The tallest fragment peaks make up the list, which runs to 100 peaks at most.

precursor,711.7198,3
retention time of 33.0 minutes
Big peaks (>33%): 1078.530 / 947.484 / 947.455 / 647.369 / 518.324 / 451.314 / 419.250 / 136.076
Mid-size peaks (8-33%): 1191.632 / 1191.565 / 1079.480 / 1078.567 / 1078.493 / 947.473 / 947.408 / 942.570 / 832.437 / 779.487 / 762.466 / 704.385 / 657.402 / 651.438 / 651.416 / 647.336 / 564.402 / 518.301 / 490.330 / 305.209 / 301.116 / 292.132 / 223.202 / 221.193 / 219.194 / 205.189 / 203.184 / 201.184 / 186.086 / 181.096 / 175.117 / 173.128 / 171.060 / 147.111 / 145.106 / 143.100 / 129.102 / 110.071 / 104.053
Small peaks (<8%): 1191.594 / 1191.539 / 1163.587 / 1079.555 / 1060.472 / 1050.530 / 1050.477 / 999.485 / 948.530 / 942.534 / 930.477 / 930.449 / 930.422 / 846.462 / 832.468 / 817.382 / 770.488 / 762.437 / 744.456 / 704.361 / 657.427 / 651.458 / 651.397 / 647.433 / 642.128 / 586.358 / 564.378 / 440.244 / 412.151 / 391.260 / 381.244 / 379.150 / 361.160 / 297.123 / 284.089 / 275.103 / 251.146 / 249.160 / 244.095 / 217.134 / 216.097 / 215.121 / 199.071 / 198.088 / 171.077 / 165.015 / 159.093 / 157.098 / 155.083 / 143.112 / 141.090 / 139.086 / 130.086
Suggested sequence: (itraq8)-NVEGQDMLYQSLK(itraq8)
Reliability: 99%
Modified residues: an iTRAQ 8-plex tag on the N-terminus and an iTRAQ 8-plex tag on K13; Explained intensity: 38%; Residues the ladder does not order: none
Fragment annotation:
451.314  y1
564.402  y2
651.438  y3
779.487  y4
942.570  y5
419.250  b1
518.324  b2
647.369  b3
704.385  b4
832.437  b5
947.473  b6
1078.530  b7
1191.594  b8
762.466  y4-NH3
381.244  y4-H2O 2+
930.449  b6-NH3
391.260  a1
490.330  a2
301.116  internal-GQD
104.053  imm(M)
136.076  imm(Y)

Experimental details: In terms of species, the sample is from Felis catus. Sample details: time: 7 days post-infection. Protein cleavage by trypsin. The experiment used TripleTOF 5600 as its mass spectrometer.